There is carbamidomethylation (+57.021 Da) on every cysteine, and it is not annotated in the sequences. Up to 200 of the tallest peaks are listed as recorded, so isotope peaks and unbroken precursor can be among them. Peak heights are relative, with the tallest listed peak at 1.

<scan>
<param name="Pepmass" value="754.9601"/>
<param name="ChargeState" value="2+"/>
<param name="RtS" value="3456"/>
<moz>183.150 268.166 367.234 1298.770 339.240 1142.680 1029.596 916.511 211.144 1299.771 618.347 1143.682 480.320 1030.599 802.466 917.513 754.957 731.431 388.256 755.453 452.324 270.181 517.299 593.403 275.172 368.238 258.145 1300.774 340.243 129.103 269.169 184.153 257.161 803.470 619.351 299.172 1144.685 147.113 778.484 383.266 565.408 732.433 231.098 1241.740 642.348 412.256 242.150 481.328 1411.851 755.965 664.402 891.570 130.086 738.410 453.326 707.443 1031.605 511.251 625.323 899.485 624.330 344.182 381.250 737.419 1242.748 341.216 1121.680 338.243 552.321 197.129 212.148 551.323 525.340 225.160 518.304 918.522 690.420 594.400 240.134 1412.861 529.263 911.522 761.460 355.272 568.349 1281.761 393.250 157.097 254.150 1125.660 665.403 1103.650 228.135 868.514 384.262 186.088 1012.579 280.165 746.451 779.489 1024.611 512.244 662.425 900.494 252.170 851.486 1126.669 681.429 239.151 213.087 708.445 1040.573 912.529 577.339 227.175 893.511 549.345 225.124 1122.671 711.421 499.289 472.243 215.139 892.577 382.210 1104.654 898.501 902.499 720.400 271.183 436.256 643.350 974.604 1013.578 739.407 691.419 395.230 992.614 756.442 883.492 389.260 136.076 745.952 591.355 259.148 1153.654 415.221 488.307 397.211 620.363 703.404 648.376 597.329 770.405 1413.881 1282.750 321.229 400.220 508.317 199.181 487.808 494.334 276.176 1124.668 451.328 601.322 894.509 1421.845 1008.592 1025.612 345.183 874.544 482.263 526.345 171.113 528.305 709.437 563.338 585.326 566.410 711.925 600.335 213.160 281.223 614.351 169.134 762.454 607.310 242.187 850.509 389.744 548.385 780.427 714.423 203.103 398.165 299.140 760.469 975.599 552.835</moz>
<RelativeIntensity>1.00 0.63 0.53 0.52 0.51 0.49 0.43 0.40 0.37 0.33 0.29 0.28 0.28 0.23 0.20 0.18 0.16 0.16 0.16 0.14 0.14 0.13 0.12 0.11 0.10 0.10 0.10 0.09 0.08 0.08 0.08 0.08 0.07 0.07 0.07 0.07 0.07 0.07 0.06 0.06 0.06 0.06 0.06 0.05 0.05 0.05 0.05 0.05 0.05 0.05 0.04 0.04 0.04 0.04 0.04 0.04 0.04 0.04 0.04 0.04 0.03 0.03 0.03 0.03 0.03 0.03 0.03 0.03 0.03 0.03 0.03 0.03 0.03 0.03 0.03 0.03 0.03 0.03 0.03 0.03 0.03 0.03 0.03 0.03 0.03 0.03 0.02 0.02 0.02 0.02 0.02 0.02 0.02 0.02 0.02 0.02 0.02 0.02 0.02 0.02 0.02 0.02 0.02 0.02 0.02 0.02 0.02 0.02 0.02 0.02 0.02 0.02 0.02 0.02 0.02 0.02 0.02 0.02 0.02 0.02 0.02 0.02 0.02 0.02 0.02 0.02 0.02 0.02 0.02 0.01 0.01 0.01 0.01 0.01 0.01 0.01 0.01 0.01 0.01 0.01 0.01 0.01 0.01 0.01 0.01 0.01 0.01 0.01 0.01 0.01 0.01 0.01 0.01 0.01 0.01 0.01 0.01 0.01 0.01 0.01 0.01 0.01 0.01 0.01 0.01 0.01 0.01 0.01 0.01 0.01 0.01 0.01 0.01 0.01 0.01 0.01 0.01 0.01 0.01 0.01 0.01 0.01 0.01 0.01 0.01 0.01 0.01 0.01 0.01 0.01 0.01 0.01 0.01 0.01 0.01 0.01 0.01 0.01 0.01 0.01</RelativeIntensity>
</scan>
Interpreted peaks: 147.11 y1 +K | 275.17 y2 +Q | 388.26 y3 +L | 517.30 y4 +E | 618.35 y5 +T | 731.43 y6 +I | 802.47 y7 +A | 916.51 y8 +N | 1029.60 y9 +L | 1142.68 y10 +L | 1241.74 y11 +V | 1298.77 y12 +G | 1411.85 y13 +I | 211.14 b2 +PI | 268.17 b3 +G | 367.23 b4 +V | 480.32 b5 +L | 593.40 b6 +L | 707.44 b7 +N | 778.48 b8 +A | 891.57 b9 +I | 992.61 b10 +T | 129.10 y1-H2O | 130.09 y1-NH3 | 257.16 y2-H2O | 258.15 y2-NH3 | 499.29 y4-H2O | 600.34 y5-H2O | 601.32 y5-NH3 | 898.50 y8-H2O | 899.49 y8-NH3 | 1124.67 y10-H2O | 1125.66 y10-NH3 | 690.42 b7-NH3 | 760.47 b8-H2O | 761.46 b8-NH3 | 874.54 b9-NH3 | 974.60 b10-H2O | 1103.65 b11-H2O | 183.15 a2 | 339.24 a4 | 452.32 a5 | 565.41 a6 | 745.95 precursor-H2O^2 | 746.45 precursor-NH3^2 | 754.96 precursor^2 | 157.10 GV internal | 171.11 IG internal | 186.09 NA internal | 197.13 IT-H2O internal | 199.18 LL-CO internal | 203.10 TE-CO internal | 213.09 TE-H2O internal | 213.16 VL internal | 215.14 IT internal | 227.18 LL internal | 228.14 LN internal | 231.10 TE internal | 242.15 LQ internal | 270.18 IGV internal | 299.17 LNA internal | 341.22 LLN internal | 344.18 ITE internal | 383.27 IGVL internal | 400.22 NAIT internal | 412.26 LLNA internal | 415.22 AITE internal | 472.24 TELQ internal | 184.15 a2 M+1 | 212.15 b2 M+1 | 259.15 y2-NH3 M+1 | 269.17 b3 M+1 | 271.18 IGV internal M+1 | 276.18 y2 M+1 | 340.24 a4 M+1 | 345.18 ITE internal M+1 | 368.24 b4 M+1 | 389.26 y3 M+1 | 453.33 a5 M+1 | 481.33 b5 M+1 | 518.30 y4 M+1 | 566.41 a6 M+1 | 619.35 y5 M+1 | 691.42 b7-NH3 M+1 | 708.45 b7 M+1 | 732.43 y6 M+1 | 755.45 precursor^2 M+1 | 779.49 b8 M+1 | 803.47 y7 M+1 | 892.58 b9 M+1 | 900.49 y8-NH3 M+1 | 917.51 y8 M+1 | 918.52 y8 M+2 | 975.60 b10-H2O M+1 | 1030.60 y9 M+1 | 1031.61 y9 M+2 | 1104.65 b11-H2O M+1 | 1126.67 y10-NH3 M+1 | 1143.68 y10 M+1 | 1144.69 y10 M+2 | 1242.75 y11 M+1 | 1299.77 y12 M+1 | 1300.77 y12 M+2 | 1412.86 y13 M+1
Matches:
- PIGVLLNAITELQK	99%
Monoisotopic mass: 1507.8974 Da; Explained intensity: 87%

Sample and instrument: Organism: Homo sapiens. Fragmentation technique: HCD.